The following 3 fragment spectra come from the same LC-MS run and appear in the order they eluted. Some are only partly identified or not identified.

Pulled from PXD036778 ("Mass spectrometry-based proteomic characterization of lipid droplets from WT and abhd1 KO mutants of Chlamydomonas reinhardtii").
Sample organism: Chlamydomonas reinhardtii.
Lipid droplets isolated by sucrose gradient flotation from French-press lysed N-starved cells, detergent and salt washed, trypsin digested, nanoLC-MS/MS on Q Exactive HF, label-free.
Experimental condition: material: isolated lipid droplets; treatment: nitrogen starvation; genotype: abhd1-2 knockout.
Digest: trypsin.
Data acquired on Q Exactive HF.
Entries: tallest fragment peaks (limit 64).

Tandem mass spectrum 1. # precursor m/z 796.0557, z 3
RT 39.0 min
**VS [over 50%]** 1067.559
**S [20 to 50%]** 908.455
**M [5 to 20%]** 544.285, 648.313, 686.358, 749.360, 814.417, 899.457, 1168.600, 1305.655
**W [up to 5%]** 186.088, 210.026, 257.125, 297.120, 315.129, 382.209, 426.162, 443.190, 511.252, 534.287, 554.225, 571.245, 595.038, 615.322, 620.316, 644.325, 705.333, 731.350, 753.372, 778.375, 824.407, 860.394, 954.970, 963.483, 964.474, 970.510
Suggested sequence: QGQ[+0.9840]QQPAAAAEHTPGVQAAPTGNR - moderate; else Q[+0.9840]GQQQPAAAAEHTPGVQAAPTGNR - very low; else QGQQ[+0.9840]QPAAAAEHTPGVQAAPTGNR - very low
Source protein: Uncharacterized protein (CHLRE_06g278102v5, A0A2K3DNW4)
Species: Chlamydomonas reinhardtii
Precursor neutral mass: 2385.145 Da
Fragment ions under the best match:
y5: 544.29
y6: 615.32
y7: 686.36
y8: 814.42
y10: 970.51
y11: 1067.56
y11++: 534.29
y12: 1168.60
y13: 1305.66
y15++: 753.37
y17++: 824.41
y19++: 908.46
b2: 186.09
b3: 315.13
b4: 443.19
b5: 571.25
y13-H2O++: 644.33
y19-H2O++: 899.46
y20-H2O++: 963.48
b3-H2O: 297.12
b4-NH3: 426.16
b5-NH3: 554.23
b16-NH3++: 778.38
internal-QQ: 257.13
internal-PGVQ: 382.21
internal-PAAAAE: 511.25

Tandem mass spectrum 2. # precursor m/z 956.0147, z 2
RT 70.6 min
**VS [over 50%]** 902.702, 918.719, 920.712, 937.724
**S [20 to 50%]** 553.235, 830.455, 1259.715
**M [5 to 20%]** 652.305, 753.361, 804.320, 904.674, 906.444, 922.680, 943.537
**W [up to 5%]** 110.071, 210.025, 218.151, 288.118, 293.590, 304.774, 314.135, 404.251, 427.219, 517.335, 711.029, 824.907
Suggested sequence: S[+27.9949]TAQHVTSKLPTDLSVAK - very low; else [+27.9949]-STAQHVTSKLPTDLSVAK - very low; else ST[+27.9949]AQHVTSKLPTDLSVAK - very low
Source protein: Uncharacterized protein (CHLRE_09g405500v5, A0A2K3DF70)
Species: Chlamydomonas reinhardtii
Precursor neutral mass: 1910.015 Da
Fragment ions under the best match:
y2: 218.15
y4: 404.25
y5: 517.34
y8: 830.46
y9: 943.54
y12: 1259.72
b3: 288.12
b5: 553.24
b6: 652.31
b7: 753.36
internal-PTD: 314.14
internal-LPTD: 427.22
imm(H): 110.07

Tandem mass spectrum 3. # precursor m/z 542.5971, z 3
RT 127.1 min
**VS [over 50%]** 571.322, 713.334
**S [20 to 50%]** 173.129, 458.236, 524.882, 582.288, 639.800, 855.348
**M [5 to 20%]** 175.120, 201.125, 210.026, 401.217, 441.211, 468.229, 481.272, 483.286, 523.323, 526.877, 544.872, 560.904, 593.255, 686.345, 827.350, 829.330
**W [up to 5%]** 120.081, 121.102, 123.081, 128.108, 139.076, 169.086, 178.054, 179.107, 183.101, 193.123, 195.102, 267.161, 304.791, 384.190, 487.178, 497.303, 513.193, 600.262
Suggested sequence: SIFDIDNIDIGPER with a sodium ion in place of a proton (+21.982 Da) (unlocalised) - high
Source protein: Betaine lipid synthase (BTA1, Q6DN05)
Species: Chlamydomonas reinhardtii
Precursor neutral mass: 1624.769 Da
Fragment ions:
y1: 175.12
y3: 401.22
y4: 458.24
y5: 571.32
y6: 686.35
y10++: 582.29
y11++: 639.80
y12++: 713.33
b2: 201.13
b7: 827.35
y3-NH3: 384.19
y4-NH3: 441.21
a2: 173.13
internal-FDID[+21.9819]: 513.19
imm(F): 120.08